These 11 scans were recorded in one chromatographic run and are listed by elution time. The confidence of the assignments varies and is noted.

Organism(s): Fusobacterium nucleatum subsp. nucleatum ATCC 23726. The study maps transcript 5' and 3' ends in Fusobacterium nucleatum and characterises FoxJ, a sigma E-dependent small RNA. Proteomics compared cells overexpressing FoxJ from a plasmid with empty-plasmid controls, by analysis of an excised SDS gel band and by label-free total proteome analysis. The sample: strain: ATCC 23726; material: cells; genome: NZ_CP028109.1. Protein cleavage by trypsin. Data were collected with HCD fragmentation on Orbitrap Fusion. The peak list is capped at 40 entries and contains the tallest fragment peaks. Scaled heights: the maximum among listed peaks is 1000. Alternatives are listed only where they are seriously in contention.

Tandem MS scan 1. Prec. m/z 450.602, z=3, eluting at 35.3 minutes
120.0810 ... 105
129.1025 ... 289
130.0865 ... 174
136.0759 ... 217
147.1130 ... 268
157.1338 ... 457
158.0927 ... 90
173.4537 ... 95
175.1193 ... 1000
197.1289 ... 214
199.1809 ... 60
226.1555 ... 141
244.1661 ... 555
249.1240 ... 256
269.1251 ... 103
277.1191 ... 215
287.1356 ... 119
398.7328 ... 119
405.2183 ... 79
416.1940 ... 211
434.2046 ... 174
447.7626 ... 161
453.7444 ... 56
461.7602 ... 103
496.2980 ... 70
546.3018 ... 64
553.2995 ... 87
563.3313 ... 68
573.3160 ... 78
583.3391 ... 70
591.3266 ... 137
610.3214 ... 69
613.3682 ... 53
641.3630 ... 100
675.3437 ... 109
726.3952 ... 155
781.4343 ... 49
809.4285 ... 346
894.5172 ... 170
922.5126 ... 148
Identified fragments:
mz,ion
147.1130,y1+ +K
244.1661,y2+ +P
573.3160,y5+ +SEI
583.3391,y10++
129.1025,y1-H2O+
130.0865,y1-NH3+
226.1555,y2-H2O+
781.4343,y7-NH3+
157.1338,a2+
496.2980,internal PNRK
Assignment: AIPNRKPSEIPK [strong, 90%]
Bonds covered: 4 of 11

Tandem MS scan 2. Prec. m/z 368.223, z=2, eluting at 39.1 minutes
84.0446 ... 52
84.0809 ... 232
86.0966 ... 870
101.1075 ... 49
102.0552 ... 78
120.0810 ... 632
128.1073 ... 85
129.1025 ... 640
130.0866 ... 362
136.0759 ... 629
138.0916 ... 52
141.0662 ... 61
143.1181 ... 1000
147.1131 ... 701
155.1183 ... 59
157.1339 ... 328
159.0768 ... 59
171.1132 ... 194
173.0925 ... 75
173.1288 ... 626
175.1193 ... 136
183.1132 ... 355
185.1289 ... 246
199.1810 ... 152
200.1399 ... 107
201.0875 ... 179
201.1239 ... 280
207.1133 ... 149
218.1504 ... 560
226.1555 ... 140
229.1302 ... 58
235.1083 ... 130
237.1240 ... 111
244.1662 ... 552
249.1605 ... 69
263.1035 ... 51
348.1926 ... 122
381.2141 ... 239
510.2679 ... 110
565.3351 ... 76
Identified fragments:
mz,ion
147.1131,y1+ +K
218.1504,y2+ +A
381.2141,y3+ +Y
565.3351,y5+ +AI
171.1132,b2+ +AV
129.1025,y1-H2O+
130.0866,y1-NH3+
200.1399,y2-H2O+
201.1239,y2-NH3+
143.1181,a2+
157.1339,internal AI-CO
185.1289,internal AI
207.1133,internal YA-CO
235.1083,internal YA
348.1926,internal AIY
84.0809,imm. K-NH3
86.0966,imm. L/I
101.1075,imm. K
136.0759,imm. Y
Assignment: AVAIYAK [moderate, 65%]

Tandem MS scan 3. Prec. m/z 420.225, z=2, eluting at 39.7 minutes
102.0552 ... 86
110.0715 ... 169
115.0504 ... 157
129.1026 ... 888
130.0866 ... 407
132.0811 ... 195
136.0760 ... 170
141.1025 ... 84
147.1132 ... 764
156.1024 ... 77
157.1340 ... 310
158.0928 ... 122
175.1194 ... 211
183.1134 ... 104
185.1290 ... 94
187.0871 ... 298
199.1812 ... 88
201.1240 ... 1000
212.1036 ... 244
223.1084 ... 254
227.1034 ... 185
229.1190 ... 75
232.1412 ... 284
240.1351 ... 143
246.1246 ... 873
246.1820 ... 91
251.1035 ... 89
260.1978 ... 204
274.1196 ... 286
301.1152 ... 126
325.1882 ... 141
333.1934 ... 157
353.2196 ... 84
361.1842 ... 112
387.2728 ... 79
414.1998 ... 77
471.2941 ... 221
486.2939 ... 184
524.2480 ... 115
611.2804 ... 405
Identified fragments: -
Assignment: none found

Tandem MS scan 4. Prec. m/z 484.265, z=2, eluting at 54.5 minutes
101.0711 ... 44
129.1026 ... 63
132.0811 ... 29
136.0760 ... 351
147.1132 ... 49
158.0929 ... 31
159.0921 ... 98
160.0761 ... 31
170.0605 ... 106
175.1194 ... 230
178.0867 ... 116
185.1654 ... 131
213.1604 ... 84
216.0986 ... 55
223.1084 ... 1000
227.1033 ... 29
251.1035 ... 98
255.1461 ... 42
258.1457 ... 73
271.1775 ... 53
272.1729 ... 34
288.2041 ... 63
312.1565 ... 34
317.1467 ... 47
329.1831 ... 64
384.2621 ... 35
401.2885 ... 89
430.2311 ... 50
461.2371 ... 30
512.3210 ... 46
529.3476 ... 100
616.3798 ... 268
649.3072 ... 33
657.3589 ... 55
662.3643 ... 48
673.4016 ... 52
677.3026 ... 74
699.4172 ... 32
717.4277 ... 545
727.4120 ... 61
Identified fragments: -
Assignment: no peptide assigned

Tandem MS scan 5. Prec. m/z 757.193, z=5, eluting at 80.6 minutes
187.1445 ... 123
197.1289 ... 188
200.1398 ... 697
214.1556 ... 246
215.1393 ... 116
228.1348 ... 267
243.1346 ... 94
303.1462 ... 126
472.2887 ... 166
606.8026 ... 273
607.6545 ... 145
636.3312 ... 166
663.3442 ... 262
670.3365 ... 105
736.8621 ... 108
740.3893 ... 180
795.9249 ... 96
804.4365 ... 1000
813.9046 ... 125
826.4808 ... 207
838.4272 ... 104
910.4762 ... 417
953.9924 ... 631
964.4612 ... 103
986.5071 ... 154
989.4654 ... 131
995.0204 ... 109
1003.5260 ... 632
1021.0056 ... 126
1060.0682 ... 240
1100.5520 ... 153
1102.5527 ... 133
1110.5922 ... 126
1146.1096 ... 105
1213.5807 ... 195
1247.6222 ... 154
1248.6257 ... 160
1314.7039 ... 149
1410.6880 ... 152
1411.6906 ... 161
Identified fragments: -
Assignment: none found
Several fragments fit a peptide of similar m/z: NIIEGDTIYFNC(cam)PEKPVTR (3+, m/z 756.04): b2+ 228.1348, y4+ 472.2887, y7+ 826.4808, y8+ 986.5071, y9+ 1100.5520, y10+ 1247.6222, y11+ 1410.6880

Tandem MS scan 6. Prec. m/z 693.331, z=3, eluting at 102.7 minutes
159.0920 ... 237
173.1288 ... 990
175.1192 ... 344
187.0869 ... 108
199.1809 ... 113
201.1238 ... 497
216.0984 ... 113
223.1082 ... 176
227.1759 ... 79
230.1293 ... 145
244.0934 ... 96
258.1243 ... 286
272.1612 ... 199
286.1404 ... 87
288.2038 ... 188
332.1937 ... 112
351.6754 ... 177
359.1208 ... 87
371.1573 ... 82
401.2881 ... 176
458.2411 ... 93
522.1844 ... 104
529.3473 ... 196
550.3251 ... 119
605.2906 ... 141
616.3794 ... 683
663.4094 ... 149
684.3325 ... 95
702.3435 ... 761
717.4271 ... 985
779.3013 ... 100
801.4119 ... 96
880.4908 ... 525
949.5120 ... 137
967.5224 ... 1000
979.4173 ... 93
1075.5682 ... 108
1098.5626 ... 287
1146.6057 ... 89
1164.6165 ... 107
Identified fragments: -
Assignment: unidentified
Several fragments fit a peptide of similar m/z: TVAWYDNEMSYTSQLIR (3+, m/z 693.00): y1+ 175.1192, b2+ 201.1238, b3+ 272.1612, y2+ 288.2038, y3+ 401.2881, b4+ 458.2411, y4+ 529.3473, y5+ 616.3794, y6+ 717.4271, y7+ 880.4908, y8+ 967.5224, b8+ 979.4173, y9+ 1098.5626

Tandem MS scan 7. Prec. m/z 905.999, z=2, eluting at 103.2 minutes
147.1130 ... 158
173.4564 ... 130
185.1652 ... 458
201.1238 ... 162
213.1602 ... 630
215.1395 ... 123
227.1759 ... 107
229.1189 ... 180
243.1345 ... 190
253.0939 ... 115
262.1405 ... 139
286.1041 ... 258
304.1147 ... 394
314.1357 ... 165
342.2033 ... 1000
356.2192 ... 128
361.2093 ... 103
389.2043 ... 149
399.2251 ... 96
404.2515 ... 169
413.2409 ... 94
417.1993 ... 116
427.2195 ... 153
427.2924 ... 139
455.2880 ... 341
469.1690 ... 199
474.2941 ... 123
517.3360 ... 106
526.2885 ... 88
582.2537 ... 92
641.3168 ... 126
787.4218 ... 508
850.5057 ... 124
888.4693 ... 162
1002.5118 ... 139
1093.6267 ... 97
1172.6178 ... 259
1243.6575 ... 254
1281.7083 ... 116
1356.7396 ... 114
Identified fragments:
mz,ion
147.1130,y1+ +K
404.2515,y4+ +TGV
517.3360,y5+ +I
850.5057,y8+ +GYI
1093.6267,y11+ +GSV
1281.7083,y13+ +ST
304.1147,b3+ +STD
417.1993,b4+ +I
286.1041,b3-H2O+
389.2043,a4+
Assignment: STDILSTGSVGYIITGVK [weak, 50%] or STDILTSGSVGYIITGVK [weak, 40%]
The fragments do not clearly separate these candidates.

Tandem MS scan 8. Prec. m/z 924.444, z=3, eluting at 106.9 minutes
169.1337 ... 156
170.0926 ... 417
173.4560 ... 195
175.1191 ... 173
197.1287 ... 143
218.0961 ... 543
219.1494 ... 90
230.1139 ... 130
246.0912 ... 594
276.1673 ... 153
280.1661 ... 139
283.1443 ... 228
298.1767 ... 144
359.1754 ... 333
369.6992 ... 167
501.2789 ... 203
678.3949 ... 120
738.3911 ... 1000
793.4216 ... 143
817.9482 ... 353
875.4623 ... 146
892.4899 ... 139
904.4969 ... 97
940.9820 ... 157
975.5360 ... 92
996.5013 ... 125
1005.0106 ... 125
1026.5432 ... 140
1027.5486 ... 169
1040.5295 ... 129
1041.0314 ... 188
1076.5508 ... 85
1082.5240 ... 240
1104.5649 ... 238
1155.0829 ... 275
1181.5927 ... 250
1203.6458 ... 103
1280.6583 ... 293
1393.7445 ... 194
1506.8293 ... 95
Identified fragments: -
Assignment: none found

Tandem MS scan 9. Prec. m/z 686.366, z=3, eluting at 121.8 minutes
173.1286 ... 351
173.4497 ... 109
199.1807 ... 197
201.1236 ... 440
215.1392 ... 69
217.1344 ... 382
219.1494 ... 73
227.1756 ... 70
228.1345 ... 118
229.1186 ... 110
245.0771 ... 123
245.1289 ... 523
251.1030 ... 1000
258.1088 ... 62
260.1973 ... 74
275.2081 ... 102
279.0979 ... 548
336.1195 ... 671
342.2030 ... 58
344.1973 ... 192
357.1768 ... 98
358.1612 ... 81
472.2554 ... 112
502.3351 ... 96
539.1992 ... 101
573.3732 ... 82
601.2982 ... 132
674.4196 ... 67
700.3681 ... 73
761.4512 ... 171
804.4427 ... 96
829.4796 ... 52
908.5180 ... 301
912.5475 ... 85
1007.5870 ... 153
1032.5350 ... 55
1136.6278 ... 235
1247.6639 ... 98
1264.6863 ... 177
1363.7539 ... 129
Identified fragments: -
Assignment: no peptide assigned

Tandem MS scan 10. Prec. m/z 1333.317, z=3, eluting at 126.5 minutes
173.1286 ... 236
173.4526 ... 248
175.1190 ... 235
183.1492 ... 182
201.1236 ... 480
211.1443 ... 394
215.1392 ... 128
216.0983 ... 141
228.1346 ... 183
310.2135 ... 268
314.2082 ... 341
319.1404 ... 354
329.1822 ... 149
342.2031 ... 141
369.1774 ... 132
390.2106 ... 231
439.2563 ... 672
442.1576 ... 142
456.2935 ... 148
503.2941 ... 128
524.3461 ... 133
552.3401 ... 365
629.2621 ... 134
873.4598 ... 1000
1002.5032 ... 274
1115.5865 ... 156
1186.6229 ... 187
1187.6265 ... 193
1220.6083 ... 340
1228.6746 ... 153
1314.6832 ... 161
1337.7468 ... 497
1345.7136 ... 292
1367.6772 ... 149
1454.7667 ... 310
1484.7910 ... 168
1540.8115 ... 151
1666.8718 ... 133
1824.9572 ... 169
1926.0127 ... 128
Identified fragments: -
Assignment: none found

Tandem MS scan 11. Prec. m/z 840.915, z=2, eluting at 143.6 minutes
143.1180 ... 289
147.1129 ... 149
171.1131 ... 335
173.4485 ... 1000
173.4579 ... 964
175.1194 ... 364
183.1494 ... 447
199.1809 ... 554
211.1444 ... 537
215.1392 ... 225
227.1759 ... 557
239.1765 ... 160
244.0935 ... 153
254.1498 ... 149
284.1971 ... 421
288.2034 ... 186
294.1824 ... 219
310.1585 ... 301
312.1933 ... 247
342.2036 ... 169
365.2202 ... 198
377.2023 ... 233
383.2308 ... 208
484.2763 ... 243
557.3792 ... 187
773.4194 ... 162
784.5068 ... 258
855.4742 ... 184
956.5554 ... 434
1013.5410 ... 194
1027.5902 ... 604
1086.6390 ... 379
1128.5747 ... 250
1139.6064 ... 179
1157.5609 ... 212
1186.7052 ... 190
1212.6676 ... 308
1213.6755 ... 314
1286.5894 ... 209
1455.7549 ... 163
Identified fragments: -
Assignment: unassigned